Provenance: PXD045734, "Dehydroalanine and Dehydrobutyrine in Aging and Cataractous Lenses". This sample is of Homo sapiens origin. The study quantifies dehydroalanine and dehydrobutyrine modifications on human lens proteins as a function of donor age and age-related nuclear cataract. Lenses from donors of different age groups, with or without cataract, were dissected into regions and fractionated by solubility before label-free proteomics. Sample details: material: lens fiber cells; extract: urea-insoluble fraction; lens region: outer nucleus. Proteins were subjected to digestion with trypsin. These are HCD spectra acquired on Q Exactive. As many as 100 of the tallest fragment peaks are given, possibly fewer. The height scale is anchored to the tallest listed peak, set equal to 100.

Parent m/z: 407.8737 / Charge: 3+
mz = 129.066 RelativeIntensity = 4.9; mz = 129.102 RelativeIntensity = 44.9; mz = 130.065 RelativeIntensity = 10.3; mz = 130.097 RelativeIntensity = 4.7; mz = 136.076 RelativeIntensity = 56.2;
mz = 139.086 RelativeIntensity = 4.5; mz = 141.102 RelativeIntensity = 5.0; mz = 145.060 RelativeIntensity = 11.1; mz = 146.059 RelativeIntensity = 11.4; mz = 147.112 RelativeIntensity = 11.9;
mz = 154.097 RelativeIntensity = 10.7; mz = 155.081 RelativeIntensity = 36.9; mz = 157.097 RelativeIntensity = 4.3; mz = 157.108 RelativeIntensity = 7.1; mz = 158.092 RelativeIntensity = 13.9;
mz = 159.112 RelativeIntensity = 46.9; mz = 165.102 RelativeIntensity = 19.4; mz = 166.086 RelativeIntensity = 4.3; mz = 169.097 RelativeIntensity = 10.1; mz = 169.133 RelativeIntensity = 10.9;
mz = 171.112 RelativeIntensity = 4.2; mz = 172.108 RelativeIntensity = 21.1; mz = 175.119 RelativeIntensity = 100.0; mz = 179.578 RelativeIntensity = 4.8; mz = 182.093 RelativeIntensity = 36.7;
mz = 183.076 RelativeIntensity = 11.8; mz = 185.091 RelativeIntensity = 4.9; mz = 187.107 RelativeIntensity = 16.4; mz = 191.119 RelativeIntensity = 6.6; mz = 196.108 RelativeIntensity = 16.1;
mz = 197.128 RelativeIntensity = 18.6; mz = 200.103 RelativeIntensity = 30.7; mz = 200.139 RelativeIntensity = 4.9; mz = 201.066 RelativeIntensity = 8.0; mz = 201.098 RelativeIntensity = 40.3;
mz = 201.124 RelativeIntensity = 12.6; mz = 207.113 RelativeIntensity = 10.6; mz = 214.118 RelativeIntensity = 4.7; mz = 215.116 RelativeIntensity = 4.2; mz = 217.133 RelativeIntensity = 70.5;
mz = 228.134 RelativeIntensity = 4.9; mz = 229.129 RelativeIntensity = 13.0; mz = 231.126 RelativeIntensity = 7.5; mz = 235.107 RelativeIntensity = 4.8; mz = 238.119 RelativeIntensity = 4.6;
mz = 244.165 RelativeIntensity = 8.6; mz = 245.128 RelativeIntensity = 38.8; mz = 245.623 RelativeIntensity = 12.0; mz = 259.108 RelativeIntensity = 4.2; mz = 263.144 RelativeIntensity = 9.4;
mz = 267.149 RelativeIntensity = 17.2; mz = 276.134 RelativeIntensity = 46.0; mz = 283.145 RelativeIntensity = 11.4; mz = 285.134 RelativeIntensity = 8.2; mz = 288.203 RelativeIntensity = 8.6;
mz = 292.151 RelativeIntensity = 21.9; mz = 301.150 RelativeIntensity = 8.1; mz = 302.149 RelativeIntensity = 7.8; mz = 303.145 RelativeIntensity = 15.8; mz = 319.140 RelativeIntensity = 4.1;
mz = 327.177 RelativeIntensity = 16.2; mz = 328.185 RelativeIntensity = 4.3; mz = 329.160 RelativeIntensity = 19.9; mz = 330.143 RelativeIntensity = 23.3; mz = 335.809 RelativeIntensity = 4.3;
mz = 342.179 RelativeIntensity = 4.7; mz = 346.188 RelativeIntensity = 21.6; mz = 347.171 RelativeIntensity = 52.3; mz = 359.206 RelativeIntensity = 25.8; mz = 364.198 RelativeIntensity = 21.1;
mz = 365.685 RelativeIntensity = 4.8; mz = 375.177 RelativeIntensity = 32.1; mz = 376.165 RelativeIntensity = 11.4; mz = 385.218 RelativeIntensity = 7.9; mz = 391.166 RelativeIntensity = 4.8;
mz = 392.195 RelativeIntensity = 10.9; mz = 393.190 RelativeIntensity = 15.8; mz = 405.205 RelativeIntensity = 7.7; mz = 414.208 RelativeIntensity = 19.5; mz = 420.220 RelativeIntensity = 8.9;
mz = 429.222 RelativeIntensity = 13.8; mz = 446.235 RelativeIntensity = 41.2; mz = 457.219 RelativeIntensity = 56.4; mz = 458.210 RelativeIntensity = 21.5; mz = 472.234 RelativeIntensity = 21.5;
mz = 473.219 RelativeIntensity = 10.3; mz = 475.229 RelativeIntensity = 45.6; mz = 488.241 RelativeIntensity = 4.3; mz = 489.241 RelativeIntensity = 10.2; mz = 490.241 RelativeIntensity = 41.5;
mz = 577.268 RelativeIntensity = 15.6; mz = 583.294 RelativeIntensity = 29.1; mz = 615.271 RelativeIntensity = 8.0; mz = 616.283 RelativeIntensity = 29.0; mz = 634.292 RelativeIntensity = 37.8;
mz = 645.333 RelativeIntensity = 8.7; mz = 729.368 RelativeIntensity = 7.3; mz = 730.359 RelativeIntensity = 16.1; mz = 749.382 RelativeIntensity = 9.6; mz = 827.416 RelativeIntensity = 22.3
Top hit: QAFQIGSPW(+31.99)R, probability 0.90
Modifications: dioxidation on W9
Chemical formula: C55H80N16O16
Monoisotopic mass: 1220.5938 Da
Precursor error: +4.5 ppm
Matched intensity: 38%
Bonds covered: 8 of 9
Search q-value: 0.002
Protein match: Aldehyde dehydrogenase 1A1 (ALDH1A1, P00352)
Ions assigned: y1-H2O at 157.108; y1-NH3 at 158.092; a2 at 172.108; y1 at 175.119; b2-H2O at 182.093; b2-NH3 at 183.076; b2 at 200.103; y3^2+ at 245.623; b3-H2O at 329.160; b3-NH3 at 330.143; b3 at 347.171; y2-H2O at 375.177; y2-NH3 at 376.165; y2 at 393.190; y7-H2O^2+ at 429.222; b4-H2O at 457.219; y3-NH3 at 473.219; b4 at 475.229; y3 at 490.241; y4 at 577.268; y5-H2O at 616.283; y5 at 634.292; b6 at 645.333; y6-H2O at 729.368; y6-NH3 at 730.359